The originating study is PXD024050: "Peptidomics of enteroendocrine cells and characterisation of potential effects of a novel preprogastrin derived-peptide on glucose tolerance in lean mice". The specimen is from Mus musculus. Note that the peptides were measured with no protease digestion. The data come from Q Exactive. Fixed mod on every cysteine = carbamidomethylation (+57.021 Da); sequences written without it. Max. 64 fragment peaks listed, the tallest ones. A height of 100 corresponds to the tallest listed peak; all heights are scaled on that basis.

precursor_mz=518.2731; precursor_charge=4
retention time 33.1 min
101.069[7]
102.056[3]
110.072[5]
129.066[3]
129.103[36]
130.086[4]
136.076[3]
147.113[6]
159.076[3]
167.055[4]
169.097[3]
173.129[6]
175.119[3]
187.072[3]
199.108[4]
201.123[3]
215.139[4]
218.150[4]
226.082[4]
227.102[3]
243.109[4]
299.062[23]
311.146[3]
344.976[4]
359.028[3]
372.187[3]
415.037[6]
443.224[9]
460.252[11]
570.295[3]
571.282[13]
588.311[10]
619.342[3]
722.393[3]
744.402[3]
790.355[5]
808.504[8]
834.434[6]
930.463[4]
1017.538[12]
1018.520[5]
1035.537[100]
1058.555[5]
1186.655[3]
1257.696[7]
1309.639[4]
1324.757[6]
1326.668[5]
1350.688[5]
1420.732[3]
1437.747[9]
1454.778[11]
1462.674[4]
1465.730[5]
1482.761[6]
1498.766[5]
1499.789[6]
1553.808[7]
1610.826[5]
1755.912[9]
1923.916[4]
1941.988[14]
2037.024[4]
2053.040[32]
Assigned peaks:
m/z 102.06: imm(E)
m/z 129.10: y1-H2O+
m/z 130.09: y1-NH3+
m/z 147.11: y1+
m/z 169.10: b2-NH3+
m/z 201.12: y2-NH3+
m/z 218.15: y2+
m/z 372.19: b4+
m/z 443.22: b5+
m/z 460.25: y4+
m/z 571.28: b6+
m/z 588.31: y5+
m/z 744.40: y7+
m/z 930.46: y9+
m/z 1035.54: p++
m/z 1058.56: y10+
m/z 1186.66: y11+
m/z 1257.70: y12+
m/z 1309.64: b13-NH3+
m/z 1326.67: b13+
m/z 1454.78: a15+
m/z 1465.73: b15-NH3+
m/z 1482.76: b15+
m/z 1499.79: y14+
m/z 1610.83: b16+
m/z 1755.91: y17+
m/z 1941.99: y19+
Proposed peptide: KGEGAQNQAKKGEGVQNQAK
Conf.: very strong
Share of listed intensity explained: 57% | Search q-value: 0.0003 | Protein match: Ribosome-binding protein 1 (Rrbp1, Q99PL5) | Measured neutral mass: 2069.063 Da | Order taken from the database: G2-E3, N7-Q8, G12-E13, G14-V15, N17-Q18